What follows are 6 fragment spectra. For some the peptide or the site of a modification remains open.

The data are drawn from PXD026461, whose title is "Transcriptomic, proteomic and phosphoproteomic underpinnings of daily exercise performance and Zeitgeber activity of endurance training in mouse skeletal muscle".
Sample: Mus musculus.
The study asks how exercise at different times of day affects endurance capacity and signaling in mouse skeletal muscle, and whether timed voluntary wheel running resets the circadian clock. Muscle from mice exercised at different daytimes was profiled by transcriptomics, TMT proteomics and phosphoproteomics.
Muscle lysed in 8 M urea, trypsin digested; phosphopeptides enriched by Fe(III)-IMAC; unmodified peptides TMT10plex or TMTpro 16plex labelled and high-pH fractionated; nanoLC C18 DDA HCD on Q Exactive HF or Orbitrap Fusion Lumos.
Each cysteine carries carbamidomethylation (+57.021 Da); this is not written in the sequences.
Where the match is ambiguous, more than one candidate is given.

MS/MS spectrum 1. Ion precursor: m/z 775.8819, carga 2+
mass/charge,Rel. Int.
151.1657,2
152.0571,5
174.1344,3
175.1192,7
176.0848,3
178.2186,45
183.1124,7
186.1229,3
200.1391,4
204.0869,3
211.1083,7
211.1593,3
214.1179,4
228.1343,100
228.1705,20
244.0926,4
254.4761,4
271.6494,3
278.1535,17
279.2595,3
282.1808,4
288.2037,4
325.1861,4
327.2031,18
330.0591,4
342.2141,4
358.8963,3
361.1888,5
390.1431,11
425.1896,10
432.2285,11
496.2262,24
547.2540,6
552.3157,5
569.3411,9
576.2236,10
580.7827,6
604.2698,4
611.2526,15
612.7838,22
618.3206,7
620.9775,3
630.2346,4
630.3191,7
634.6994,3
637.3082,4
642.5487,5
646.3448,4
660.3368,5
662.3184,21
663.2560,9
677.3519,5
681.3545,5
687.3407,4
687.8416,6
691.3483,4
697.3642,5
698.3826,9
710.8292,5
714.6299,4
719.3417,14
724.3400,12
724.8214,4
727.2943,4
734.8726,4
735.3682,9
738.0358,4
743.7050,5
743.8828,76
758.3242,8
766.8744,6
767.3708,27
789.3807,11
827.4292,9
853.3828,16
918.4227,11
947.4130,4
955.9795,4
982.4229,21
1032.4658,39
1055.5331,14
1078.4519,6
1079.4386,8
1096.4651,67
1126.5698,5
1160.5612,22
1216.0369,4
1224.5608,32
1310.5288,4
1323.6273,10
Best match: LNVKNEELDAM(+15.99)MK
Confidence: 98%
Mass error: +0.8 ppm
Residues the ladder does not order: M12-K13
Assigned peaks: {"186.1229": "int. NV-CO", "200.1391": "a2", "211.1083": "b2-NH3", "214.1179": "int. NV", "228.1343": "b2", "228.1705": "int. VK", "244.0926": "int. NE", "278.1535": "y2", "327.2031": "b3", "342.2141": "int. NVK", "361.1888": "y3-CH4SO", "425.1896": "y3", "432.2285": "y4-CH4SO", "496.2262": "y4", "547.2540": "y5-CH4SO", "552.3157": "b5-NH3", "569.3411": "b5", "580.7827": "y10-CH4SO++", "604.2698": "y10-NH3++", "611.2526": "y5", "612.7838": "y10++", "630.3191": "y11-CH4SO++", "637.3082": "b11++", "660.3368": "y6-CH4SO", "662.3184": "y11++", "681.3545": "b6-NH3", "687.3407": "y12-CH4SO++", "687.8416": "y12-CH4SO++ isotope", "698.3826": "b6", "710.8292": "y12-NH3++", "719.3417": "y12++", "724.3400": "y6", "743.8828": "p-CH4SO++", "766.8744": "p-H2O++", "767.3708": "p-NH3++", "789.3807": "y7-CH4SO", "827.4292": "b7", "853.3828": "y7", "918.4227": "y8-CH4SO", "982.4229": "y8", "1032.4658": "y9-CH4SO", "1055.5331": "b9", "1078.4519": "y9-H2O", "1079.4386": "y9-NH3", "1096.4651": "y9", "1126.5698": "b10", "1160.5612": "y10-CH4SO", "1224.5608": "y10", "1323.6273": "y11"}

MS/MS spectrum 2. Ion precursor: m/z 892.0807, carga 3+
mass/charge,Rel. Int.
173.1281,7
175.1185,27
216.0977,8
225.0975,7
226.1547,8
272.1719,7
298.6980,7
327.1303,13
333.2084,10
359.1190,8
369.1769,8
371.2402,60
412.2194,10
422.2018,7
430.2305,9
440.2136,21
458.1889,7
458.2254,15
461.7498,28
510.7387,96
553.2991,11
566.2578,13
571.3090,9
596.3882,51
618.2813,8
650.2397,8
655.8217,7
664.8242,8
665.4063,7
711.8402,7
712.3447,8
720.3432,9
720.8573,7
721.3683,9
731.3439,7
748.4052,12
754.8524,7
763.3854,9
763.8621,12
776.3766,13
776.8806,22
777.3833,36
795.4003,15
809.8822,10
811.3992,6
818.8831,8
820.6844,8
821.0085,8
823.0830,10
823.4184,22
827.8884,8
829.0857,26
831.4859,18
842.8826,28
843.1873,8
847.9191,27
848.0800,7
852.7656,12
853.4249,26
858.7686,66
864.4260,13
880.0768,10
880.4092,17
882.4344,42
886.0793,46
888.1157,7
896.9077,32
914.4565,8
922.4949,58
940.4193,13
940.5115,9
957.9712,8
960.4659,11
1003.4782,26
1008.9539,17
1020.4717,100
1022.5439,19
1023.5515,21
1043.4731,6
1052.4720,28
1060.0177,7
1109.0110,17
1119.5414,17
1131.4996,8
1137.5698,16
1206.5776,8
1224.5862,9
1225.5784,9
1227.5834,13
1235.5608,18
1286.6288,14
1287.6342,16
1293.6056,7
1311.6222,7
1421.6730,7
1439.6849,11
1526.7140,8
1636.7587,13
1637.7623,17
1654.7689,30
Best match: EGASLLSHSPGTSSQSQPCS(+79.97)PKPVR
Confidence: 99%
Mass error: -0.6 ppm
Residues the ladder does not order: E1-L5, P10-S13, P18-C19, P21-K22, P23-V24
Assigned peaks: {"175.1185": "y1", "216.0977": "int. SQ", "225.0975": "int. SH", "226.1547": "int. PK", "298.6980": "y5++", "327.1303": "b4-H2O", "333.2084": "y6-H3PO4++", "371.2402": "y3", "430.2305": "a5", "440.2136": "b5-H2O", "458.2254": "b5", "461.7498": "y8-H3PO4++", "510.7387": "y8++", "553.2991": "b6-H2O", "566.2578": "y9-NH3++", "571.3090": "b6", "596.3882": "y5", "618.2813": "y10++", "650.2397": "int. PCS(+79.97)PK", "665.4063": "y6-H3PO4", "720.3432": "b15++", "720.8573": "b15++ isotope", "721.3683": "b15++ 2nd isotope", "754.8524": "b16-H2O++", "763.3854": "y6", "763.8621": "b16++", "777.3833": "b8-H2O", "795.4003": "b8", "818.8831": "b17-H2O++", "827.8884": "b17++", "847.9191": "y16-H3PO4++", "864.4260": "b9-H2O", "882.4344": "b9", "886.0793": "p-H2O+++", "896.9077": "y16++", "922.4949": "y8-H3PO4", "940.4193": "y17++", "1008.9539": "y18++", "1020.4717": "y8", "1043.4731": "y19-H2O++", "1052.4720": "y19++", "1060.0177": "y20-H3PO4++", "1109.0110": "y20++", "1119.5414": "b12-H2O", "1131.4996": "y9-NH3", "1206.5776": "b13-H2O", "1224.5862": "b13", "1225.5784": "b13 isotope", "1235.5608": "y10", "1293.6056": "b14-H2O", "1311.6222": "b14", "1421.6730": "b15-H2O", "1439.6849": "b15", "1526.7140": "b16", "1636.7587": "b17-H2O", "1637.7623": "b17-H2O isotope", "1654.7689": "b17"}

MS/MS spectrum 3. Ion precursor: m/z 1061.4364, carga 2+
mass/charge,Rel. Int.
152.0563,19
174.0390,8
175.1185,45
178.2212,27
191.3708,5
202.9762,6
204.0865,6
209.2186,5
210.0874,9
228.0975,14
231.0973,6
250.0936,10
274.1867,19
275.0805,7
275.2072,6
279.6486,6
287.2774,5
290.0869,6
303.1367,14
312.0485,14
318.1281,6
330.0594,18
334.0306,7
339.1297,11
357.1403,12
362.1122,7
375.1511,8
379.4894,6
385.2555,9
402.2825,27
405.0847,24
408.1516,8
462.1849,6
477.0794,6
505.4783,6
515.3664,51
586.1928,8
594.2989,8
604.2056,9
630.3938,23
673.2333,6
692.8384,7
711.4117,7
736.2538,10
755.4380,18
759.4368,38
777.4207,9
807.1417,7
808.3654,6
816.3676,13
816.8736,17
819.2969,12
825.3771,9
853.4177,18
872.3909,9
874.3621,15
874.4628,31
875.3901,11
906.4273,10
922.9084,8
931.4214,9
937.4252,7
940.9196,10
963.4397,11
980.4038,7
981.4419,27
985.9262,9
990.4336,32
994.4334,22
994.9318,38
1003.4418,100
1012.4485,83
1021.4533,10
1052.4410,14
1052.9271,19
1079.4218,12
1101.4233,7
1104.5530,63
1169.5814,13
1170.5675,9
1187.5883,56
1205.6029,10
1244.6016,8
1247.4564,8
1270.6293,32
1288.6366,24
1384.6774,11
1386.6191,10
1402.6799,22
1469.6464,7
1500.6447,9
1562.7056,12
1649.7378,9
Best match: GSTESCNTT(+79.97)TEDEDLKVR
Confidence: 85%
Other contenders: GSTESCNT(+79.97)TTEDEDLKVR, probability 10%; GSTESCNTTT(+79.97)EDEDLKVR, probability 5%
Mass error: +0.6 ppm
Residues the ladder does not order: G1-E4, T8-T9, T10-E11
Assigned peaks under the best match: {"175.1185": "y1", "228.0975": "b3-H2O", "231.0973": "int. TE", "274.1867": "y2", "275.0805": "int. CN", "318.1281": "int. STE", "357.1403": "b4-H2O", "362.1122": "int. SCN", "375.1511": "b4", "385.2555": "y3-NH3", "402.2825": "y3", "462.1849": "b5", "515.3664": "y4", "594.2989": "y10-H3PO4++", "604.2056": "b6-H2O", "630.3938": "y5", "736.2538": "b7", "759.4368": "y6", "819.2969": "b8-H2O", "825.3771": "y14-H3PO4++", "874.3621": "y14++", "874.4628": "y7", "980.4038": "y16-H2O++", "1012.4485": "p-H3PO4++", "1052.4410": "p-H2O++", "1052.9271": "p-NH3++", "1104.5530": "y9", "1187.5883": "y10-H3PO4", "1288.6366": "y11-H3PO4", "1386.6191": "y11", "1402.6799": "y12-H3PO4", "1500.6447": "y12", "1562.7056": "y13-H3PO4", "1649.7378": "y14-H3PO4"}

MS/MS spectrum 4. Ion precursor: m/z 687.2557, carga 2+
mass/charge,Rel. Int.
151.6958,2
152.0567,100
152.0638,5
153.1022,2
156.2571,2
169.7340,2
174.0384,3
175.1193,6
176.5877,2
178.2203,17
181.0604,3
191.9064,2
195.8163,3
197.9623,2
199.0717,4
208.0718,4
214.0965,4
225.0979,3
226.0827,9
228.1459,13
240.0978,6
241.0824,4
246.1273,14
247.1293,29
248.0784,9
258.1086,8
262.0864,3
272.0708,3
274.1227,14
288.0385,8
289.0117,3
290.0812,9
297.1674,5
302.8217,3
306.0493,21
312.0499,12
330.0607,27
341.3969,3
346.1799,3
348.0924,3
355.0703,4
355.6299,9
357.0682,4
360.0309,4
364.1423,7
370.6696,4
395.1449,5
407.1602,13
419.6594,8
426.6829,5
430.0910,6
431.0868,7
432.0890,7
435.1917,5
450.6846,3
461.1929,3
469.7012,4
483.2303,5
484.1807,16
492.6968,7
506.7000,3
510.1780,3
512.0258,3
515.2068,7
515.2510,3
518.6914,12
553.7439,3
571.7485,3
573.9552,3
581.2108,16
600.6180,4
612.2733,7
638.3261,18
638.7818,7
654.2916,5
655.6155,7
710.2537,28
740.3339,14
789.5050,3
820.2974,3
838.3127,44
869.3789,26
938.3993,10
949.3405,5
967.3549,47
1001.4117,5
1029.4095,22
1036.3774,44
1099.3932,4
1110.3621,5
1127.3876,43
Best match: RAS(+79.97)GEEQECLD
Confidence: 99%
Mass error: +0.2 ppm
Residues the ladder does not order: R1-A2, G4-E5, L10-D11
Assigned peaks: {"228.1459": "b2", "240.0978": "int. EQ-H2O", "246.1273": "int. CL-CO", "247.1293": "y2", "258.1086": "int. EQ", "262.0864": "int. EC-CO", "272.0708": "int. EC-H2O", "274.1227": "int. CL", "290.0812": "int. EC", "297.1674": "b3-H3PO4", "355.6299": "b6++", "370.6696": "b7-H3PO4++", "395.1449": "b3", "407.1602": "y3", "419.6594": "b7++", "435.1917": "b8-H3PO4++", "483.2303": "b5-H3PO4", "484.1807": "b8++", "515.2068": "b9-H3PO4++", "571.7485": "b10-H3PO4++", "581.2108": "b5", "612.2733": "b6-H3PO4", "710.2537": "b6", "740.3339": "b7-H3PO4", "820.2974": "b7-H2O", "838.3127": "b7", "869.3789": "b8-H3PO4", "949.3405": "b8-H2O", "967.3549": "b8", "1029.4095": "b9-H3PO4", "1099.3932": "a9", "1110.3621": "b9-NH3", "1127.3876": "b9"}

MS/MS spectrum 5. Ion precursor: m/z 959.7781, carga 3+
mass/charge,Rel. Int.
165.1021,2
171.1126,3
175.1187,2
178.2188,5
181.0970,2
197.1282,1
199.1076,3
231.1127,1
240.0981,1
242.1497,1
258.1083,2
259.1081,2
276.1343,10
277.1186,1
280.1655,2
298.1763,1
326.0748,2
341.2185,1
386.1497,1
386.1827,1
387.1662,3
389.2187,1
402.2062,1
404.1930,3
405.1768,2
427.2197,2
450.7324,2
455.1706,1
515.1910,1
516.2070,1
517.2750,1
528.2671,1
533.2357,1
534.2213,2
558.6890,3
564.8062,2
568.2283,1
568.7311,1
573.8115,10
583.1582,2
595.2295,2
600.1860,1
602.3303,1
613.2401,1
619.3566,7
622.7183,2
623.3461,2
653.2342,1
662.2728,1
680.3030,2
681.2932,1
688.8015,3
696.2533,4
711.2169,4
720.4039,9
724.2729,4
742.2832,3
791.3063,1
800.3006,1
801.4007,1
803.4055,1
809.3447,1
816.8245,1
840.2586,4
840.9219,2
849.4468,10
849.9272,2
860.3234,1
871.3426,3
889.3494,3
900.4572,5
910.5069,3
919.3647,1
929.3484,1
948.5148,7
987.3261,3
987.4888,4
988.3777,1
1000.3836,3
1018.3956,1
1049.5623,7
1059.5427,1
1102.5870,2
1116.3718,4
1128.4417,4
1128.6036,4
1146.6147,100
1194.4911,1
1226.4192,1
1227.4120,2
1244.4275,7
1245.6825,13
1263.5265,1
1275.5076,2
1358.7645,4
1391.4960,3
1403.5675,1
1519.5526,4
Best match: ASS(+79.97)PCQEFEQFQIVPTVETPYLAR
Confidence: 70%
Other contenders: AS(+79.97)SPCQEFEQFQIVPTVETPYLAR, probability 25%
Assigned peaks under the best match: {"171.1126": "int. PT-CO", "175.1187": "y1", "181.0970": "int. PT-H2O", "197.1282": "int. VP", "199.1076": "int. PT", "240.0981": "int. QE-H2O", "242.1497": "int. QI", "258.1083": "int. QE", "259.1081": "int. EF-H2O", "276.1343": "int. QF", "277.1186": "int. EF", "280.1655": "int. VPT-H2O", "298.1763": "int. VPT", "326.0748": "b3", "341.2185": "int. QIV", "386.1497": "int. PCQ", "387.1662": "int. QEF-H2O", "389.2187": "int. FQI", "404.1930": "int. QFQ", "405.1768": "int. QEF", "427.2197": "int. PTVE", "515.1910": "int. PCQE", "517.2750": "int. QFQI", "528.2671": "int. PTVET", "533.2357": "int. EQFQ", "534.2213": "int. QEFE", "564.8062": "y10-H2O++", "573.8115": "y10++", "583.1582": "b5", "602.3303": "y5-NH3", "613.2401": "b6-H3PO4", "619.3566": "y5", "623.3461": "y11++", "711.2169": "b6", "720.4039": "y6", "742.2832": "b7-H3PO4", "791.3063": "int. PCQEFE", "840.2586": "b7", "849.4468": "y7", "889.3494": "b8-H3PO4", "948.5148": "y8", "987.3261": "b8", "1018.3956": "b9-H3PO4", "1049.5623": "y9", "1116.3718": "b9", "1128.6036": "y10-H2O", "1146.6147": "y10", "1226.4192": "b10-H2O", "1227.4120": "b10-NH3", "1244.4275": "b10", "1245.6825": "y11", "1358.7645": "y12", "1391.4960": "b11", "1519.5526": "b12"}

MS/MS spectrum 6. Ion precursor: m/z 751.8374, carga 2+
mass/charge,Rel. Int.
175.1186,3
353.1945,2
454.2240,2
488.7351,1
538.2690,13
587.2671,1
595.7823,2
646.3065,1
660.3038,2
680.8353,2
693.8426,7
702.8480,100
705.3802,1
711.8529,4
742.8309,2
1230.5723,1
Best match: ITDVS(+79.97)SDRCTIR
Confidence: 85%
Other contenders: ITDVSS(+79.97)DRCTIR, probability 10%
Mass error: +0.4 ppm
Residues the ladder does not order: I1-D3, V4-S5, S6-D7, R8-I11
Assigned peaks under the best match: {"175.1186": "y1", "454.2240": "y7++", "488.7351": "y8-H3PO4++", "538.2690": "y9-H3PO4++", "587.2671": "y9++", "595.7823": "y10-H3PO4++", "646.3065": "y11-H3PO4++", "702.8480": "p-H3PO4++", "705.3802": "y5", "742.8309": "p-H2O++", "1230.5723": "b11-H3PO4"}